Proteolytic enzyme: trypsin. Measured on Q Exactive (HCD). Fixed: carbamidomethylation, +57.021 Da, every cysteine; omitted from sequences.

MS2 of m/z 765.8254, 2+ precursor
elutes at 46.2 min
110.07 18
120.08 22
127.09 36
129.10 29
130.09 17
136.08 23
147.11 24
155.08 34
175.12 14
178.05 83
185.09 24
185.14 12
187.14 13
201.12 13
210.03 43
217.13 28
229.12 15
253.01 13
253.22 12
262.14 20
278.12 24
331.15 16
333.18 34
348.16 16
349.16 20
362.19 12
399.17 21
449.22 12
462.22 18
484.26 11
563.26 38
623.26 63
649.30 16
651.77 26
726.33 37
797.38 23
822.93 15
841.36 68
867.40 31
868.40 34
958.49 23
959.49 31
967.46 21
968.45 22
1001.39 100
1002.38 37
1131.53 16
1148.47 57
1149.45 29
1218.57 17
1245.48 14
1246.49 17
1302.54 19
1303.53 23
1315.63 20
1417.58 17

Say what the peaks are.
imm F 120.08 | int. GP-CO 127.09 | y1-H2O 129.10 | y1-NH3 130.09 | imm Y 136.08 | y1 147.11 | int. GP 155.08 | a2 201.12 | b2 229.12 | y2 262.14 | y3 333.18 | y4 462.22 | y5 563.26 | y10²⁺ 623.26 | y11²⁺ 651.77 | y6 726.33 | y7 841.36 | y8 1001.39 | y9 1148.47 | y11 1302.54 | y12 1417.58

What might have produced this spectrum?
LDGPFCDYTEADK, probability 99%

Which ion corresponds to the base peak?
You are looking at y8 at m/z 1001.39, which corresponds to the last 8 residues (CDYTEADK), charge 1+.

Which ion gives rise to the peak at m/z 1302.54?
m/z 1302.54 corresponds to y11, i.e. the last 11 residues (GPFCDYTEADK), charge 1+.

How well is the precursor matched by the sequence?
The mass error is +1.2 ppm, as the calculated m/z is 765.8245.

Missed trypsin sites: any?
The peptide contains none.